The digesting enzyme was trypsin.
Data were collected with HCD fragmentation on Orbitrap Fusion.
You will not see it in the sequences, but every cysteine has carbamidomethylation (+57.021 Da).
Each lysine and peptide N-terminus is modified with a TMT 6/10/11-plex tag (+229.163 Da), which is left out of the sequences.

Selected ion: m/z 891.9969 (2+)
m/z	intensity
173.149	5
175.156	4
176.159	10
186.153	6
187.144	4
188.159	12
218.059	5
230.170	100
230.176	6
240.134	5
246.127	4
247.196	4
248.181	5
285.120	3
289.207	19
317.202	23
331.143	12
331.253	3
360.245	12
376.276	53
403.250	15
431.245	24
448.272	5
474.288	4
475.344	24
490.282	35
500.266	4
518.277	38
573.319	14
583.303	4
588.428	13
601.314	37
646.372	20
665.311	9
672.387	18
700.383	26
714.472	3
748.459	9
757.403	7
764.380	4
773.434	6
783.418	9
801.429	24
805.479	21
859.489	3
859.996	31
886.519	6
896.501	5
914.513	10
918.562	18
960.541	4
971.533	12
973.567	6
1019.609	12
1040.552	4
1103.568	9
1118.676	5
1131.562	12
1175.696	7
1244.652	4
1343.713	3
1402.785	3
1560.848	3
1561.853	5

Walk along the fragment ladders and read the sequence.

Given a precursor m/z of 891.9969 and a charge of 2+, the neutral mass equals 1781.979 Da.

In the y series, reading runs from the C-terminus and begins at water plus a proton (19.018):
y1 376.276: +357.258 = K(+229.16)
y2 475.344: +99.068 = V
y3 588.428: +113.084 = L/I
y4 748.459: +160.031 = C(+57.02)
y5 805.479: +57.020 = G
y6 918.562: +113.083 = L/I
y7 1019.609: +101.047 = T
y8 1118.676: +99.067 = V
What remains between the final y ion and the whole peptide (MH+)? 664.31 = an unread stretch

b fragments, read from the N-terminus, starting with one proton (1.007):
b1 317.202: +316.195 = S with the terminal +229.16
b2 431.245: +114.043 = N
b3 518.277: +87.032 = S
b4 665.311: +147.034 = M(+15.99)
b5 764.380: +99.069 = V

The peptide assignment is SNSM[Oxidation]VTLGCLVK, for which the calculated mass is 1781.979 Da. These steps cannot tell L from I.

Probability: 0.99
What each peak is: y1 at 376.276, y2 at 475.344, y3 at 588.428, y4 at 748.459, y5 at 805.479, y6 at 918.562, y7 at 1019.609, y8 at 1118.676, b1 at 317.202, b2 at 431.245, b3 at 518.277, b4 at 665.311, b5 at 764.380, y11-CH4SO at 1402.785, b3-H2O at 500.266, b4-CH4SO at 601.314, b5-CH4SO at 700.383, b6-CH4SO at 801.429, b7-CH4SO at 914.513, b8-CH4SO at 971.533, b9-CH4SO at 1131.562, b10-CH4SO at 1244.652, b11-CH4SO at 1343.713, a1 at 289.207, a2 at 403.250, a3 at 490.282, p-CH4SO++ at 859.996, internal LGC at 331.143, intact tag at 230.170